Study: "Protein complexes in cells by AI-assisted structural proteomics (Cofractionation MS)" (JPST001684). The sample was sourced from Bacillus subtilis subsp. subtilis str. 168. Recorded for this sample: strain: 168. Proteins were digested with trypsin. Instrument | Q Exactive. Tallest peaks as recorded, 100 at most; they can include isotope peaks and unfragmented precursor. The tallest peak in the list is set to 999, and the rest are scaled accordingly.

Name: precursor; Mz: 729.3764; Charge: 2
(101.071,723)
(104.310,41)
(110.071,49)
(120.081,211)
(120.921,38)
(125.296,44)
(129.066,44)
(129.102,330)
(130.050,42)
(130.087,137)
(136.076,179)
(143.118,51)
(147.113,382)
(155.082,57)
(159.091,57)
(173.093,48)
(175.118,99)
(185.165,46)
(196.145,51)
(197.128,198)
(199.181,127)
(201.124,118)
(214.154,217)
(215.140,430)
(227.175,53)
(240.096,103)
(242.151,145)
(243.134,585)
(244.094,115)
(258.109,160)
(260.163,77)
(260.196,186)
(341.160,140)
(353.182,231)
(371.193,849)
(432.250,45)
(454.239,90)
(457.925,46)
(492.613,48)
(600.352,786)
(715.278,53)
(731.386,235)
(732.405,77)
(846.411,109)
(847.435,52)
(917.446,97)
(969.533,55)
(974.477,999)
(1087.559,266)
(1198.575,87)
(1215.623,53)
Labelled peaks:
101.071	imm(Q)
129.066	int. GA
129.102	y1-H2O
130.087	y1-NH3
147.113	y1
155.082	int. PG
159.091	imm(W)
214.154	int. QL-CO
215.140	a2
240.096	int. EQ-H2O
242.151	int. QL
243.134	b2
244.094	int. GAD
258.109	int. EQ
260.196	y2
341.160	int. PGW
353.182	b3-H2O
371.193	b3
600.352	y5
731.386	y6
846.411	y7
917.446	y8
974.477	y9
1087.559	y10
1215.623	y11
Proposed peptides:
  LEQLGADMPGWIK	secure
Backbone bonds with an ion: 9 of 12; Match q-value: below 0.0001; Organism: Bacillus subtilis; Order not shown by the fragments: L1-E2, P9-W11